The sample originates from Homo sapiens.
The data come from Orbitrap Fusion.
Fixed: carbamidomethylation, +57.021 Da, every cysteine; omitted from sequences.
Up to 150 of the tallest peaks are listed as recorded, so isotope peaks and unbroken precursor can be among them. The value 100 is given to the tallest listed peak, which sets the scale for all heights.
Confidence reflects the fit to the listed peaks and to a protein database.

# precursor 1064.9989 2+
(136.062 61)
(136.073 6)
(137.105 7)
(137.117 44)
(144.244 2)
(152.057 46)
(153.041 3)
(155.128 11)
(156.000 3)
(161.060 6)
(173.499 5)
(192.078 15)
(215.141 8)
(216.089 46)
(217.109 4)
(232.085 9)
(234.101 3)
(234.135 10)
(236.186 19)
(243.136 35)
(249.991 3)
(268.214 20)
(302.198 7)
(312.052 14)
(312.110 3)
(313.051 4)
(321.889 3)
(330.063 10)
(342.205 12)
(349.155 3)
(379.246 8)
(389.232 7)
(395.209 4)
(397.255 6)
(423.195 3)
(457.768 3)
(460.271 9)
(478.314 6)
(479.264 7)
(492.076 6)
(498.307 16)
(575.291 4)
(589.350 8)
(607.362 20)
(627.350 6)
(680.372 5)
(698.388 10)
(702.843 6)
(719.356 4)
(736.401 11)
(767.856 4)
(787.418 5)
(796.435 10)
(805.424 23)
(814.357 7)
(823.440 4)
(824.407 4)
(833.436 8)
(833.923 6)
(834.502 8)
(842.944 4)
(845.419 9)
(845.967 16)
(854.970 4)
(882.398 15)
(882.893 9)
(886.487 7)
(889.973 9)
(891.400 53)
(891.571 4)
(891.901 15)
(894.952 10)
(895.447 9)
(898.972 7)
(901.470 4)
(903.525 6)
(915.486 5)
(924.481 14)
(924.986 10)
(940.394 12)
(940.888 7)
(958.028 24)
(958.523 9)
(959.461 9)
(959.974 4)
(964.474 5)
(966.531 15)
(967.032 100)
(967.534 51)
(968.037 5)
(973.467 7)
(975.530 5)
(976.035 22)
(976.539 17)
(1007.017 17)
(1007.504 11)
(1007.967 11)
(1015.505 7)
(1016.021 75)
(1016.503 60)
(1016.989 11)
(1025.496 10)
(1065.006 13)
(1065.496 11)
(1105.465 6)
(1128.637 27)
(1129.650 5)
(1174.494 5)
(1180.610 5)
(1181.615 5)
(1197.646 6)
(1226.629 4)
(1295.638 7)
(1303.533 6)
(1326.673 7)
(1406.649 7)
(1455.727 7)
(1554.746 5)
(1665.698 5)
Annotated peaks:
137.12,y1-H2O
155.13,y1
215.14,a2
243.14,b2
268.21,y2
342.21,b3
379.25,y3-H2O
395.21,int K(+8.01)EE
397.26,y3
478.31,b4
498.31,y4
589.35,b5-H2O
607.36,b5
627.35,y5
680.37,y6-H2O
698.39,y6
702.84,b12-H3PO4++
736.40,b6
805.42,b7-H3PO4
834.50,y7
845.42,y14-H3PO4++
882.40,b15-H3PO4++
882.89,b15-H3PO4++ iso1
894.95,y15-H3PO4++
895.45,y15-H3PO4++ iso1
903.53,y8-H3PO4
959.46,y16-H3PO4++
959.97,y16-H3PO4++ iso1
1016.02,precursor-H3PO4++
1065.01,precursor++
1065.50,precursor++ iso1
1128.64,y10-H3PO4
1129.65,y10-H3PO4 iso1
1226.63,y10
1295.64,y11-H3PO4
Leading candidate: IEVK(+8.01)EES(+79.97)PQS(+79.97)K(+8.01)AETELK(+8.01)
ID confidence: very high, 99%
Modified residues: a heavy SILAC label on K4, phosphorylation on S7, phosphorylation on S10, a heavy SILAC label on K11 and a heavy SILAC label on K17
Formula: C65[13C]18H143N15[15N]6O38P2
Calculated mass: 2127.9804 Da
Mass error: +1.3 ppm
Matched intensity: 32%
Observed mass: 2127.983 Da
Residues whose order the peaks leave open: I1-E2, P8-S10